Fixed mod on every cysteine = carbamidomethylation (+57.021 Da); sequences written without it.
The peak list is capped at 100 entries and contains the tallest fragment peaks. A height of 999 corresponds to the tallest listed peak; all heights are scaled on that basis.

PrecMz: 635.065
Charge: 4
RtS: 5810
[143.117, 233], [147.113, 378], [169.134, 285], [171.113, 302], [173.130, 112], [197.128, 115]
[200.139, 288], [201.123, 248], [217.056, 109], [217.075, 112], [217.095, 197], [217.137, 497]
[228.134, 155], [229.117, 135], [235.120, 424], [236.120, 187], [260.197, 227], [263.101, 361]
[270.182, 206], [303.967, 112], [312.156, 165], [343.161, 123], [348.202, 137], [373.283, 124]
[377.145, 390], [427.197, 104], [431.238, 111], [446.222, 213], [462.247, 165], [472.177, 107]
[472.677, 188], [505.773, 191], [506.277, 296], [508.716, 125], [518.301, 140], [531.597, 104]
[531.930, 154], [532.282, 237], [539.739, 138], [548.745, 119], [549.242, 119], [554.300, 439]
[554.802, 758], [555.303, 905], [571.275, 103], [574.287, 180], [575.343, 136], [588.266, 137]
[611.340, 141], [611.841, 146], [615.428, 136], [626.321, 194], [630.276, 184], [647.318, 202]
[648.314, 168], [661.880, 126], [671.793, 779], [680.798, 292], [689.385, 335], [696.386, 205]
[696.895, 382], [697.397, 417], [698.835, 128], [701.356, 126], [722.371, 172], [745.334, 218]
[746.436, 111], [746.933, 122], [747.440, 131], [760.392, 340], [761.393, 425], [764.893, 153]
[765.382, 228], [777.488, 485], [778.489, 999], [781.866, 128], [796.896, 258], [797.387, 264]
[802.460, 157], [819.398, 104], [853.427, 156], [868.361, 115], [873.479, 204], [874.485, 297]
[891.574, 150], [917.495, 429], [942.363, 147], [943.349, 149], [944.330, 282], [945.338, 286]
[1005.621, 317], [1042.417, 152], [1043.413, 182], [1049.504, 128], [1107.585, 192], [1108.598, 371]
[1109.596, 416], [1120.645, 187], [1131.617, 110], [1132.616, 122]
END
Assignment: NLQHHDYSTYTFLDLNLDLSK (confidence 0.99)
Theoretical neutral mass: 2536.2234 Da
Explained intensity: 16%
Bond coverage: 10 of 20
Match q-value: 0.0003
From protein: NADH dehydrogenase [ubiquinone] flavoprotein 3, mitochondrial (NDUFV3, P25712)
Labelled peaks:
147.113  y1+ +K
575.343  y5+
689.385  y6+ +N
802.460  y7+ +L
917.495  y8+ +D
228.134  b2+ +NL
745.334  b6+
548.745  b9++ +YST
630.276  b10++ +Y
680.798  b11++ +T
539.739  b9-H2O++
671.793  b11-H2O++
200.139  a2+
549.242  b9++ isotope

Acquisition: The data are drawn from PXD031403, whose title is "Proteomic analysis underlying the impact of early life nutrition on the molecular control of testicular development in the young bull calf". Origin (species): Bos taurus. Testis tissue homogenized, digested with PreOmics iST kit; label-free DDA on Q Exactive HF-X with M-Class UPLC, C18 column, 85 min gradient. Conditions of this sample: material: testes parenchyma. Protein cleavage by trypsin. Method used for fragmentation: HCD.